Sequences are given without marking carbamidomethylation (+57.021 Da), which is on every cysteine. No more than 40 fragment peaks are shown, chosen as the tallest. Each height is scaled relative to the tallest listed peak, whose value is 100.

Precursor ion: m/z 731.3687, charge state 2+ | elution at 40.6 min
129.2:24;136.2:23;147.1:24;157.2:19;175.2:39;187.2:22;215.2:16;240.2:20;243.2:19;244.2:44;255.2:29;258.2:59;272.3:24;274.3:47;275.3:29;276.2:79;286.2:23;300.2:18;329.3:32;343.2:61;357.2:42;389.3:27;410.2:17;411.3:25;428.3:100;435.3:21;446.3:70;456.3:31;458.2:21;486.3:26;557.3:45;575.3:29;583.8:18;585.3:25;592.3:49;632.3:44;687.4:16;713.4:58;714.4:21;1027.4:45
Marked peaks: 157.2 = y1-H2O, 175.2 = y1, 255.2 = y2-NH3, 272.3 = y2, 435.3 = b3, 592.3 = y10 2+, 1027.4 = y9
Hits: {"YDRPTGCLLNPR": "fairly high, 90%"}
Modifications: only the fixed ones | Calculated monoisotopic mass: 1460.7194 Da | Precursor mass error: +2.3 ppm | Explained intensity: 16% | Bond coverage: 4 of 11

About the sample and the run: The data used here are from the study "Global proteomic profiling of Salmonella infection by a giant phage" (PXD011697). Origin (species): Salmonella phage SPN3US. Sample details: material: cells; medium: M9CA medium with glucose. Protease: trypsin. MS instrument: Orbitrap Fusion Lumos. MS2 resolution: low (0.5 m/z tolerance).